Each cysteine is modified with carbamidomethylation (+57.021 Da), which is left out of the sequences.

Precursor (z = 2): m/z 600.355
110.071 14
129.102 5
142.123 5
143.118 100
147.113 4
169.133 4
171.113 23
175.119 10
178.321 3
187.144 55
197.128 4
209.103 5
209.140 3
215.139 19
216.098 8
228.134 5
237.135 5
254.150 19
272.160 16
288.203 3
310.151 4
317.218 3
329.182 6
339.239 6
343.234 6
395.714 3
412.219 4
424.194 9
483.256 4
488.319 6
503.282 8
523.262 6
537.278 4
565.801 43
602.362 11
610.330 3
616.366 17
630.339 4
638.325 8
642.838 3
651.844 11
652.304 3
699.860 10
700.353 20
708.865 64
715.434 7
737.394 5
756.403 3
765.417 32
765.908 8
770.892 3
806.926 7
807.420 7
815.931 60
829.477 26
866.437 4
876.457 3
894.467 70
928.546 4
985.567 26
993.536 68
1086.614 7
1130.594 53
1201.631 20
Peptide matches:
1) LTGVNVLADAVK (secure)
Molecular formula: C53H94N14O17; Theoretical neutral mass: 1198.6921 Da; Intensity explained: 22%; Backbone bonds with an ion: 9 of 11; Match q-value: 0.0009; Measured neutral mass: 1198.695 Da; Termini: one end was not made by the enzyme
Assigned peaks: 129.102 [y1-H2O], 147.113 [y1], 187.144 [a2], 197.128 [b2-H2O], 215.139 [b2], 254.150 [b3-H2O], 272.160 [b3], 317.218 [y3], 503.282 [y5], 616.366 [y6], 715.434 [y7], 829.477 [y8], 928.546 [y9], 985.567 [y10], 1086.614 [y11]

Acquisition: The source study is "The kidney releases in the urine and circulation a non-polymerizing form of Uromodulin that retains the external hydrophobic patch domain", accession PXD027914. Conditions of this sample: organism: Homo sapiens; method: Orbitrap Fusion Lumos, trypsin digest, EThcD. The peptides come from proteins digested with trypsin. Fragmentation type: HCD.